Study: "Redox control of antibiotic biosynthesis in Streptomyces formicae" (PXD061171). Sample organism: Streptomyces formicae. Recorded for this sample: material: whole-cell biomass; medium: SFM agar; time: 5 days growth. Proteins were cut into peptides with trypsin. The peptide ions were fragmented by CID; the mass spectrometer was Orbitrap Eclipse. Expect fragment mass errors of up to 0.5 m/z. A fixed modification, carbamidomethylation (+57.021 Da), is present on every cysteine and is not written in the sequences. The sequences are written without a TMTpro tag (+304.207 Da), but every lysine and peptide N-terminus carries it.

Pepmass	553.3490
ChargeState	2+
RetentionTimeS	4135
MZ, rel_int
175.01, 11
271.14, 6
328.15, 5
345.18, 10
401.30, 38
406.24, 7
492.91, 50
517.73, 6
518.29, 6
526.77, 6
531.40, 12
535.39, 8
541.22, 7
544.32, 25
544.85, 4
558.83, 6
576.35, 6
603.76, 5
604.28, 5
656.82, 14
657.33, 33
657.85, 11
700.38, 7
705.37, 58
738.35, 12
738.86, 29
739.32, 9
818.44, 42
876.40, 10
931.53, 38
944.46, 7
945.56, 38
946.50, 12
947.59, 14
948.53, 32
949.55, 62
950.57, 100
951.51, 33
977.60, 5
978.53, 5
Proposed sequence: TGLELIR (confidence 90%)
Modified residues: only the fixed ones; Elemental formula: C43[13C]7H89N11[15N]2O14; Theoretical neutral mass: 1104.6827 Da; Mass error: +0.6 ppm; Intensity explained: 30%; Bonds covered: 5 of 6; Observed mass: 1104.683 Da
Fragment annotation:
175.01	y(1)
271.14	y(2)-NH3
401.30	y(3)
406.24	b(1)
544.32	prec-H2O++
576.35	b(3)
700.38	y(6)
705.37	b(4)
818.44	b(5)
931.53	b(6)